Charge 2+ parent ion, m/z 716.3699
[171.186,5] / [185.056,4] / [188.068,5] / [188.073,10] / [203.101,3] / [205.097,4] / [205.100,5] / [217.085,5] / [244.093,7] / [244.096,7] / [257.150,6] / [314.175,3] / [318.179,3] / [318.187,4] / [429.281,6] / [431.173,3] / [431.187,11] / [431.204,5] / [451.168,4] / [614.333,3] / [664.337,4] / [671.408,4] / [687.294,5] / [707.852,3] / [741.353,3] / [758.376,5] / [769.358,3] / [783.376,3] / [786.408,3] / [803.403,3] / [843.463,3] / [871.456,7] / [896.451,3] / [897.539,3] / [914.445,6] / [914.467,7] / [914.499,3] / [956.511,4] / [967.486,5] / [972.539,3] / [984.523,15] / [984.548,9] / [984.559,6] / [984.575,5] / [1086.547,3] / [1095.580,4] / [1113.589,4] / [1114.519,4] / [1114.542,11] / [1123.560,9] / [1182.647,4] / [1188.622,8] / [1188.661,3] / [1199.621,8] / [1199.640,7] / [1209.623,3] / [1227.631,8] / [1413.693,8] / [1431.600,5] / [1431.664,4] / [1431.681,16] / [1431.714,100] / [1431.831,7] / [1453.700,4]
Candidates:
- NESEARVKAELW (prob. 0.90)
PTMs: none; Calculated monoisotopic mass: 1430.7154 Da; Error: +6.9 ppm; Intensity explained: 41%; Bond coverage: 5 of 11; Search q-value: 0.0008; Source protein: Transcription factor IIIB 90 kDa subunit (BRF1, Q92994); Location: 463-474; Protein's organism: Homo sapiens; Precursor neutral mass: 1430.725 Da; Stretches of unproven order: N1-E2, S3-R6, V7-K8, A9-E10
Identified fragments: 205.097 = y1, 244.093 = b2, 318.179 = y2, 687.294 = b6, 707.852 = prec-NH3++, 769.358 = b7-NH3, 896.451 = b8-H2O, 914.467 = b8, 967.486 = b9-H2O, 1086.547 = a10, 1114.542 = b10, 1188.622 = y10, 1199.640 = a11, 1209.623 = b11-H2O, 1227.631 = b11, 1431.714 = prec

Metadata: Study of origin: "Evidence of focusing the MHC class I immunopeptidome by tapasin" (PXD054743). Sample organism: Homo sapiens. Experimental condition: strain: LCL 721.220; material: B-lymphoblast cell line; genotype: HLA-B*44:02 with tapasin; extract: MHC class I immunoaffinity purified peptides, acid eluted; fraction: 8. Which protease was used? None; the peptides were measured undigested. Analysis was carried out on TripleTOF 5600.